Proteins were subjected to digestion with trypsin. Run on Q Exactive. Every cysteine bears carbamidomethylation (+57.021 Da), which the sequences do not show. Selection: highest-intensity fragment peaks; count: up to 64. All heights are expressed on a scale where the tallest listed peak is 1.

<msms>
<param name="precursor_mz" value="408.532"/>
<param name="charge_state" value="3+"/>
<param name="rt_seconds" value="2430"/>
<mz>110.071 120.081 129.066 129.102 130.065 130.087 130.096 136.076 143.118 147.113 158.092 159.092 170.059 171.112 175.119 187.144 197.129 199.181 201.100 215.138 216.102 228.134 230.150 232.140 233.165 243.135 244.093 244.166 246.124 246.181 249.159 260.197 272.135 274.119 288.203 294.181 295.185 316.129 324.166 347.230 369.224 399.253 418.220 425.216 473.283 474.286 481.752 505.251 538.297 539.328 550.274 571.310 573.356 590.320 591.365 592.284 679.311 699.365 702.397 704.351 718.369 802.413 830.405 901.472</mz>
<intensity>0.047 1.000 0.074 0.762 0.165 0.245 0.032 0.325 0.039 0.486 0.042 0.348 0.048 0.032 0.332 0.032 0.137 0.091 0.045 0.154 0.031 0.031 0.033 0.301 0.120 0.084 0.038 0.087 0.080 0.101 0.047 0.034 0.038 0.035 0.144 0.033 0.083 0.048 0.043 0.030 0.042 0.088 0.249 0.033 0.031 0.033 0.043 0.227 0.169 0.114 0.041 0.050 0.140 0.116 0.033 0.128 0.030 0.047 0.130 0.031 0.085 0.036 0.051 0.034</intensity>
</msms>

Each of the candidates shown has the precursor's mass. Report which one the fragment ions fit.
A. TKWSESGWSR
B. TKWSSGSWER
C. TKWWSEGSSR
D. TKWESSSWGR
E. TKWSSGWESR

Candidate D. Looking at matched b and y ions, we get 4 for A, 3 for B, 2 for C, 7 for D and 3 for E.

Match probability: 0.98
Assigned peaks: 158.092 [y(1)-NH3], 159.092 [imm(W)], 175.119 [y(1)], 201.100 [y(3)-NH3++], 230.150 [b(2)], 232.140 [y(2)], 418.220 [y(3)], 505.251 [y(4)], 592.284 [y(5)], 679.311 [y(6)]